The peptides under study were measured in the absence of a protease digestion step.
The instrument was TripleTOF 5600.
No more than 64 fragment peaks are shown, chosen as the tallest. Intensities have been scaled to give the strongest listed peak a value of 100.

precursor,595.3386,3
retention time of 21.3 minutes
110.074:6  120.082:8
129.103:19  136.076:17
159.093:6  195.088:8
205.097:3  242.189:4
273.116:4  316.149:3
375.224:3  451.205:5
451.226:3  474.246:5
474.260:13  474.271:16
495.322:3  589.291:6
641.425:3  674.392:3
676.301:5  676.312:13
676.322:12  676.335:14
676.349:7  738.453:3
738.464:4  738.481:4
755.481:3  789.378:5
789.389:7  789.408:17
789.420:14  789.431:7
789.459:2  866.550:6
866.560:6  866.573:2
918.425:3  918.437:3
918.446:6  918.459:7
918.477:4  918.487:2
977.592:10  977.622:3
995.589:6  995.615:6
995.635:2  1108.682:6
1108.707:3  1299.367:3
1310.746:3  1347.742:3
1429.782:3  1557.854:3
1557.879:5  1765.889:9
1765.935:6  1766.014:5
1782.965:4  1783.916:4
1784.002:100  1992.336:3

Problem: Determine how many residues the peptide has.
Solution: 15 amino acid residues.

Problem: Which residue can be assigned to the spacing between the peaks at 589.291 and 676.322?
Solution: Gap 87.031: serine (S), residue mass 87.032.

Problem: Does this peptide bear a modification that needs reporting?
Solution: Yes, as follows: acetylation on the N-terminus.

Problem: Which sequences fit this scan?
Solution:
#1 [Acetyl]-ALKRINKELSDLARD: high, 99%

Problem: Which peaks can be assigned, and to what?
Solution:
1784.002 precursor
789.408 y7
474.271 y4
676.322 y6
977.592 b8-H2O
918.459 y8
866.560 b7
1108.682 b9
589.291 y5
995.589 b8
1557.879 y13
738.464 b6
273.116 y2-NH3
316.149 internal-LSD
1310.746 b11
1429.782 y12

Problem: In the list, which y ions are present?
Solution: y4, y5, y6, y7, y8, y12 and y13.

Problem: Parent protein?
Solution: Ubiquitin-conjugating enzyme E2 D3 (UBE2D3, P61077), residues 2 to 16.